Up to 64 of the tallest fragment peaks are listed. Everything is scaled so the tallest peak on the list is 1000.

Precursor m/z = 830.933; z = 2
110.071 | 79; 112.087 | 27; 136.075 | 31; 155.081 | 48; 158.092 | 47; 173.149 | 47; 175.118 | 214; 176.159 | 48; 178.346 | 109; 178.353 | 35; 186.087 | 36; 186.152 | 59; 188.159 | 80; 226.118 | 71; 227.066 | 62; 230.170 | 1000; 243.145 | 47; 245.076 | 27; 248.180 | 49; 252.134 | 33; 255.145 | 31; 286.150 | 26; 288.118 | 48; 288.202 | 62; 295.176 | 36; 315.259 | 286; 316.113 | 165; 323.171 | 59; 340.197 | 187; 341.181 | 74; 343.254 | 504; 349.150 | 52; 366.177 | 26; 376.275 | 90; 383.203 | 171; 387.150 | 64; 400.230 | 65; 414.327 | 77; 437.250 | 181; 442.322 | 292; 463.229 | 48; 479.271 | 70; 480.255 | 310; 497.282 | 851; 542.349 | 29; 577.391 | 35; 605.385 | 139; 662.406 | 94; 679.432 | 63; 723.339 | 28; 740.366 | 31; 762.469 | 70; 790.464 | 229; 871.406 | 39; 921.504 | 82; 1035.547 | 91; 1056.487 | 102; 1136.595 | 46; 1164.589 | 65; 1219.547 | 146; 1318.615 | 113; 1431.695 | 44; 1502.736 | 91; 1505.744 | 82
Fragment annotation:
175.118 y1
400.230 y4
497.282 y5
740.366 y7
871.406 y8
1056.487 y10
1219.547 y11
1318.615 y12
343.254 b1
442.322 b2
605.385 b3
662.406 b4
790.464 b5
921.504 b6
1035.547 b7
1164.589 b8
158.092 y1-NH3
286.150 y3-NH3
383.203 y4-NH3
480.255 y5-NH3
723.339 y7-NH3
315.259 a1
414.327 a2
577.391 a3
762.469 a5
1136.595 a8
155.081 int(PG)
186.087 int(GQ)
226.118 int(PGA)
252.134 int(PPG)
323.171 int(PPGA)
349.150 int(YGQ)
112.087 imm R-NH3
136.075 imm Y
230.170 whole tag
Proposed sequence: (+229.16)-LVYGQMNEPPGAR, 99%
Chemical formula: C70[13C]4H118N19[15N]O21S; Bonds covered: 10 of 12; Observed mass: 1659.851 Da; Residues whose order the peaks leave open: P10-A12

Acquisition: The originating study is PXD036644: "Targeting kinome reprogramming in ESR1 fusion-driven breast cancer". The study covers Homo sapiens and Mus musculus. Recorded for this sample: material: patient-derived xenograft tumor; clinical group: ER-positive breast cancer; fraction: 04. Enzyme used for proteolysis: trypsin. How were the spectra acquired? On LTQ Orbitrap, using HCD.